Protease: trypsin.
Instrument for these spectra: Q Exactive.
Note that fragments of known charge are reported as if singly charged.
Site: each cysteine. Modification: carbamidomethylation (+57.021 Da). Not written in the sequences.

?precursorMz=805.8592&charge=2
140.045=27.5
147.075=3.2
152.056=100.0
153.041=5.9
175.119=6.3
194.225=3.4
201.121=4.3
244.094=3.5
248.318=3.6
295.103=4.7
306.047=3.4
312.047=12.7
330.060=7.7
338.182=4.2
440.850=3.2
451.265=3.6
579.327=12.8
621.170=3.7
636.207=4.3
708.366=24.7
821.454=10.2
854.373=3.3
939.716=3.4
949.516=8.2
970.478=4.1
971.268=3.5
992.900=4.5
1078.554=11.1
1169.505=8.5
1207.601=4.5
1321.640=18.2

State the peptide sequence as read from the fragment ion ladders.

For the precursor at m/z 805.8592 in charge state 2+, the neutral mass is 1609.704 Da.

y series | from C-terminus | start H2O + H+ (19.018):
y1 175.119: +156.101 = R
y2 338.182: +163.063 = Y
y3 451.265: +113.083 = L/I
y4 579.327: +128.062 = Q
y5 708.366: +129.039 = E
y6 821.454: +113.088 = L/I
y7 949.516: +128.062 = Q
y8 1078.554: +129.038 = E
y9 1207.601: +129.047 = E
y10 1321.640: +114.039 = N
From the final y ion to the whole peptide (MH+): 289.07 = possibly C(+57.02) + E (order not shown)

Together the steps give [289.07 Da]NEEQLEQLYR, with each open stretch written as its mass. Leu and Ile weigh the same, so both are written L.

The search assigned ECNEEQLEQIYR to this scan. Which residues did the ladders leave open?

Gap 289.07 -> EC(cam) (289.073)
The whole peptide comes to 1609.704 Da, against 1609.704 measured.

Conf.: 0.99
Ions assigned: 708.366 = y5 | 1321.640 = y10 | 579.327 = y4 | 1078.554 = y8 | 821.454 = y6 | 949.516 = y7 | 175.119 = y1 | 1207.601 = y9 | 338.182 = y2 | 451.265 = y3